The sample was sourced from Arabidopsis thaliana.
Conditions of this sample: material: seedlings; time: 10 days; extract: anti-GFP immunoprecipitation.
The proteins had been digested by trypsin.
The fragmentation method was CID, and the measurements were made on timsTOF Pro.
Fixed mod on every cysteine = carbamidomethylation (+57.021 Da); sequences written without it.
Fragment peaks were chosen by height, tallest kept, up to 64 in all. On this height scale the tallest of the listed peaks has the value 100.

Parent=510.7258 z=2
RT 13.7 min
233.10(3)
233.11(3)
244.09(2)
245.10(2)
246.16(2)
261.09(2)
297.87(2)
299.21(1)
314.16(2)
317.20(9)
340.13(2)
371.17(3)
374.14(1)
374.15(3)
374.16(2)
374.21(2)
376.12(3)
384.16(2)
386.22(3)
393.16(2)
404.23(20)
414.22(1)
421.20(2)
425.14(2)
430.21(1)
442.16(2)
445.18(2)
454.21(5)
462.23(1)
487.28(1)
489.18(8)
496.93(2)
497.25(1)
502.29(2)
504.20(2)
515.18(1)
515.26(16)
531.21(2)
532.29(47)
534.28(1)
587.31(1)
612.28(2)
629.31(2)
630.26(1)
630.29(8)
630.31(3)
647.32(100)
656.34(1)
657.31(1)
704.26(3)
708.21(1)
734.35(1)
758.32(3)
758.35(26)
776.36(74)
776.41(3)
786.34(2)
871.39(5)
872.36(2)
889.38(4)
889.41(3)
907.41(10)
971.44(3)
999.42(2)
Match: [Acetyl]-AMEDQSAAR
Reliability: secure, 99%
Modifications: acetylation on the N-terminus
Molecular formula: C39H65N13O17S
Explained intensity: 79%
Precursor neutral mass: 1019.437 Da
Identified fragments:
m/z 233.10: ME-CO internal
m/z 244.09: DQ internal
m/z 245.10: b2
m/z 246.16: y2
m/z 261.09: ME internal
m/z 317.20: y3
m/z 374.14: b3
m/z 376.12: MED internal
m/z 386.22: y4-H2O
m/z 404.23: y4
m/z 454.21: y8²⁺
m/z 515.26: y5-NH3
m/z 532.29: y5
m/z 629.31: y6-H2O
m/z 630.29: y6-NH3
m/z 647.32: y6
m/z 704.26: b6
m/z 758.35: y7-H2O
m/z 776.36: y7
m/z 889.38: y8-H2O
m/z 907.41: y8